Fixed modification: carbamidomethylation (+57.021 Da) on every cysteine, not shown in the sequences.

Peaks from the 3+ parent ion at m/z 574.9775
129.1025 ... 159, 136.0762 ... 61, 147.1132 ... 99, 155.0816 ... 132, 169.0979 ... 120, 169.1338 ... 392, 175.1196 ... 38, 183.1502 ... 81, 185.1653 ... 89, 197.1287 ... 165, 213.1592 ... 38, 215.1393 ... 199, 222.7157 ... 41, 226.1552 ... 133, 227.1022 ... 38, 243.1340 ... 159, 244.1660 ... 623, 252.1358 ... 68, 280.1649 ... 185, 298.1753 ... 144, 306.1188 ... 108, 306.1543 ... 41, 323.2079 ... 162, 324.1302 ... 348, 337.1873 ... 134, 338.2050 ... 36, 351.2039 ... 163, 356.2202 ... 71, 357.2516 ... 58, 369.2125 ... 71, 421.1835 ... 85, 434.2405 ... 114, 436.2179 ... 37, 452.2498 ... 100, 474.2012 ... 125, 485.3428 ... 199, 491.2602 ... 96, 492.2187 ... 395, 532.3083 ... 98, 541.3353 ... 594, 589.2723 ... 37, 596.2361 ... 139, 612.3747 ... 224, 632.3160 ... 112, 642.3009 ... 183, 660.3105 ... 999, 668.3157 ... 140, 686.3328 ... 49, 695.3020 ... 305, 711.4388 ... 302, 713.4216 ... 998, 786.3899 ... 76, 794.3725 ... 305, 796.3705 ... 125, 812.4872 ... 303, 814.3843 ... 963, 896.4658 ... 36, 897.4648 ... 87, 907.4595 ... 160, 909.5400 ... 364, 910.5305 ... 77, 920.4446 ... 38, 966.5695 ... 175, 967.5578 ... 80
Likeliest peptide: EGHPAPAPGPVTAPSLPK
Estimated probability: 99%
Modified residues: none | Calculated mass: 1721.9101 Da | Mass error: +0.3 ppm | Cleavages seen: 14 of 17 | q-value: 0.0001 | Measured neutral mass: 1721.911 Da | Residues the ladder does not order: E1-H3, P14-S15
Peak labels: 147.1132 -> y1, 244.1660 -> y2, 357.2516 -> y3, 541.3353 -> y5, 612.3747 -> y6, 713.4216 -> y7, 812.4872 -> y8, 909.5400 -> y9, 966.5695 -> y10, 532.3083 -> y11^2, 324.1302 -> b3, 421.1835 -> b4, 492.2187 -> b5, 589.2723 -> b6, 660.3105 -> b7, 814.3843 -> b9, 129.1025 -> y1-18, 226.1552 -> y2-18, 298.1753 -> y6-17^2, 306.1188 -> b3-18, 642.3009 -> b7-18, 796.3705 -> b9-18, 632.3160 -> a7, 786.3899 -> a9, 155.0816 -> int PG, 169.0979 -> int PA, 169.1338 -> int PV-28, 197.1287 -> int PV, 252.1358 -> int PGP, 306.1543 -> int HPA, 337.1873 -> int PAPA, 351.2039 -> int PGPV, 369.2125 -> int PVTA, 434.2405 -> int PAPAP, 452.2498 -> int PGPVT, 491.2602 -> int PAPAPG

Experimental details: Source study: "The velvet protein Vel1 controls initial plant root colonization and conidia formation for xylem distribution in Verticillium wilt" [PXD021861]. The sample analysed here came from Verticillium dahliae JR2. The study characterises the four velvet proteins of the plant-pathogenic fungus Verticillium dahliae (Vel1, Vel2, Vel3, Vos1) in development, secondary metabolism and tomato infection. For the proteomics part, GFP-tagged velvet proteins were affinity-purified from vegetative mycelium with GFP-Trap beads and compared with free GFP and wild-type controls to find interaction partners. Recorded for this sample: strain: JR2; material: mycelium; medium: potato dextrose medium; time: 72 h growth; extract: GFP-Trap affinity pull-down. Digestion enzyme: trypsin. The instrument in this experiment was Q Exactive HF. Peaks come from MaxQuant's processed lists, in which most multiply charged fragments are given as 1+.